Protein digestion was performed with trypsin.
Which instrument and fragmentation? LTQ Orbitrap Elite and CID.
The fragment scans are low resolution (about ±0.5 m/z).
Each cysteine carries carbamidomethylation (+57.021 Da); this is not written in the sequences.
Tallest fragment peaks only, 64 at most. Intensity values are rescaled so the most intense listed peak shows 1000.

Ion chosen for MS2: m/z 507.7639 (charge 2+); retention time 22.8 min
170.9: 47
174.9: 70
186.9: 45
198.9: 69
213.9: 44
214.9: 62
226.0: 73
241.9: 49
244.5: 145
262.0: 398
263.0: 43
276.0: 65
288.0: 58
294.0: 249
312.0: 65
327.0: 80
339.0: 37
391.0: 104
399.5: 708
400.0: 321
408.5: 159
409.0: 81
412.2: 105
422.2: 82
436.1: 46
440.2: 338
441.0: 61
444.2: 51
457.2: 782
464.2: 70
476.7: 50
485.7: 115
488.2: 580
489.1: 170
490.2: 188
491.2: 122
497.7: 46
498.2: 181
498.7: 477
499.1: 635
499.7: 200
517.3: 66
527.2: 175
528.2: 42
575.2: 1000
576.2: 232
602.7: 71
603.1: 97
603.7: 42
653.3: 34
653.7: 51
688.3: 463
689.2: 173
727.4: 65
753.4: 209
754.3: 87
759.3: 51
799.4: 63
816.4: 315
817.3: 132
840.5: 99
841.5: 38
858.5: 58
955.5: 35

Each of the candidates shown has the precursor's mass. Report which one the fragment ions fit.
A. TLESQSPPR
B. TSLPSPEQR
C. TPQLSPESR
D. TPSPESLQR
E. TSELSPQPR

Option C: TPQLSPESR. Matched b and y ions stand at 4 for A, 4 for B, 17 for C, 6 for D and 5 for E.

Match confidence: 99%
Explained peaks: 174.9 [y1], 198.9 [b2], 244.5 [y4++], 262.0 [y2], 327.0 [b3], 391.0 [y3], 412.2 [a4], 422.2 [b4-H2O], 440.2 [b4], 441.0 [b4 iso1], 457.2 [y8++], 488.2 [y4], 489.1 [y4 iso1], 499.1 [precursor-H2O++], 527.2 [b5], 528.2 [b5 iso1], 575.2 [y5], 576.2 [y5 iso1], 688.3 [y6], 689.2 [y6 iso1], 753.4 [b7], 754.3 [b7 iso1], 799.4 [y7-NH3], 816.4 [y7], 817.3 [y7 iso1], 840.5 [b8], 841.5 [b8 iso1]